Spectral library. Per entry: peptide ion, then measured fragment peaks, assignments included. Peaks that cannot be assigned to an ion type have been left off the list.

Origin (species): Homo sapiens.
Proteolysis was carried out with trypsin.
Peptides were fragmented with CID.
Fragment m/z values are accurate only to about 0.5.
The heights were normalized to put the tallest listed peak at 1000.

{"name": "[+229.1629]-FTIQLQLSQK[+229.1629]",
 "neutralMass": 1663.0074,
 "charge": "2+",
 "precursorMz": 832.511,
 "masses": [376.43,478.29,591.40,704.46,719.46,945.65,946.47,960.58,1073.70,1186.74,1287.82],
 "heights": [533,361,936,476,1000,982,653,664,922,369,332],
 "assignment": ["y1","b2","y3 or b3","y4","b4","y6","y6 isotope","b6","y7 or b7","y8","y9"]}
Est. probability: 0.99

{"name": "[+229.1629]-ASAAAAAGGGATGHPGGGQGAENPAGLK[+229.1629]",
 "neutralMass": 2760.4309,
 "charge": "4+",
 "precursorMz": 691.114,
 "masses": [357.87,376.33,546.41,547.47,641.08,672.56,714.55,732.52,1024.73],
 "heights": [330,576,566,135,323,195,471,189,1000],
 "assignment": ["y5(2+)","y1","y3","y3 isotope","b14(2+)","b6","y5","y14-H2O(2+)","b23(2+)"]}
Est. probability: 0.98

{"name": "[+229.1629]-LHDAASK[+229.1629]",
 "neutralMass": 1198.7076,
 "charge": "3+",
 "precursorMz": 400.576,
 "masses": [298.38,333.90,343.23,369.36,376.31,377.32,394.66,462.33,463.34,464.33,480.35,534.37,535.38,595.43,605.41,606.47,666.41],
 "heights": [593,1000,34,943,225,41,643,57,438,136,119,363,98,33,87,37,29],
 "assignment": ["b3(2+)","b4(2+)","b1","b5(2+)","y1","y1 isotope","parent-H2O(3+)","b2-H2O","y2","y2 isotope","b2","y3","y3 isotope","b3","y4","y4 isotope","b4"]}
Est. probability: 0.99